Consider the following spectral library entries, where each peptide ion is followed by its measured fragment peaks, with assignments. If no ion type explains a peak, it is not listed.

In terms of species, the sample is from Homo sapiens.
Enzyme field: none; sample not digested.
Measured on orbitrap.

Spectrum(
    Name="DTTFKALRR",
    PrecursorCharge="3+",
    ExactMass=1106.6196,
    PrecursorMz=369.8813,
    m_z=np.array([84.082, 86.097, 88.040, 112.088, 120.081, 175.120, 189.087, 199.072, 217.082, 258.175, 300.119, 313.709, 387.243, 437.276, 487.798, 498.315, 515.344, 626.409, 643.433, 790.505, 874.530, 891.556, 992.602]),
    h=np.array([4, 13, 10, 3, 8, 14, 15, 3, 4, 3, 2, 2, 2, 2, 1, 5, 3, 2, 16, 45, 11, 100, 16]),
    ion=["K-NH3 immonium", "L/I immonium", "a1", "R-NH3 immonium", "F immonium", "y1", "a2", "b2-H2O", "b2", "y4 2+", "b3-H2O", "y5-NH3 2+", "y6-NH3 2+", "y7-H2O 2+", "y8-H2O 2+", "y4-NH3", "y4", "y5-NH3", "y5", "y6", "y7-NH3", "y7", "y8"]
)
Conf.: 99%

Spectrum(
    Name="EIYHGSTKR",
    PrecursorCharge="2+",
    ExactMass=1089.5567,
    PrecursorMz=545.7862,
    m_z=np.array([84.045, 84.082, 86.097, 102.056, 110.072, 112.088, 136.076, 175.120, 215.140, 225.123, 243.134, 273.135, 301.130, 303.213, 491.292, 525.248, 531.291, 548.316, 685.373, 848.436, 961.522]),
    h=np.array([3, 6, 5, 3, 32, 2, 17, 29, 33, 4, 16, 6, 9, 5, 5, 3, 3, 74, 95, 100, 13]),
    ion=["E-H2O immonium", "K-NH3 immonium", "L/I immonium", "a1", "H immonium", "R-NH3 immonium", "Y immonium", "y1", "a2", "b2-H2O", "b2", "int(YH-CO)", "int(YH)", "y2", "y4", "b4-H2O", "y5-NH3", "y5", "y6", "y7", "y8"]
)
Conf.: 99%

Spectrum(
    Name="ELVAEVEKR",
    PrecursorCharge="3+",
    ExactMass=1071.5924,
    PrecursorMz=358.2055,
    m_z=np.array([84.045, 84.081, 86.097, 102.055, 143.118, 158.092, 171.113, 173.093, 175.119, 185.165, 201.087, 213.161, 215.140, 225.123, 266.166, 300.155, 303.214, 330.688, 432.257, 514.302, 531.326, 642.358, 660.367, 731.405, 830.474]),
    h=np.array([16, 4, 42, 6, 10, 3, 9, 9, 21, 13, 14, 4, 8, 5, 8, 3, 12, 8, 12, 2, 33, 24, 25, 100, 24]),
    ion=["E-H2O immonium", "K-NH3 immonium", "L/I immonium", "a1", "int(VA-CO)", "y1-NH3", "int(VA)", "int(AE-CO)", "y1", "int(LV-CO)", "int(AE)", "int(LV)", "a2", "b2-H2O", "y4 2+", "int(VAE)", "y2", "y5 2+", "y3", "y4-NH3", "y4", "y5-H2O", "y5", "y6", "y7"]
)
Conf.: 99%

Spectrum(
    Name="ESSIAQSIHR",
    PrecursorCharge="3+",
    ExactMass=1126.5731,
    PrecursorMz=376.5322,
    m_z=np.array([84.045, 86.097, 101.072, 102.056, 110.072, 112.087, 175.120, 189.087, 199.072, 311.677, 412.741, 425.263, 512.296, 623.324, 711.392]),
    h=np.array([37, 100, 8, 17, 17, 5, 42, 6, 8, 10, 5, 6, 52, 5, 68]),
    ion=["E-H2O immonium", "L/I immonium", "Q immonium", "a1", "H immonium", "R-NH3 immonium", "y1", "a2", "b2-H2O", "y5-H2O 2+", "y7 2+", "y3", "y4", "y5-NH3", "y6"]
)
Conf.: 99%

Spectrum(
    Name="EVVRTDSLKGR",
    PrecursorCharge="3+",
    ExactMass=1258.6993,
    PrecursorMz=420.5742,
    m_z=np.array([102.056, 112.088, 158.092, 175.119, 201.123, 211.107, 229.118, 232.141, 310.178, 343.210, 360.236, 373.183, 466.278, 472.254, 473.320, 557.328, 560.354, 567.326, 675.379, 682.352, 700.362, 769.384, 776.429, 787.396, 882.468, 915.501, 932.529, 1031.596, 1130.665]),
    h=np.array([7, 3, 2, 14, 26, 3, 3, 24, 2, 9, 55, 6, 5, 5, 16, 2, 42, 2, 3, 36, 12, 24, 8, 7, 5, 11, 21, 100, 29]),
    ion=["a1", "R-NH3 immonium", "y1-NH3", "y1", "a2", "b2-H2O", "b2", "y2", "b3-H2O", "y3-NH3", "y3", "int(RTD)", "b4-H2O", "int(VRTD)", "y4", "y10-NH3 2+", "y5", "b5-H2O", "y6", "b6-H2O", "b6", "b7-H2O", "y7", "b7", "b8-H2O", "y8-NH3", "y8", "y9", "y10"]
)
Conf.: 99%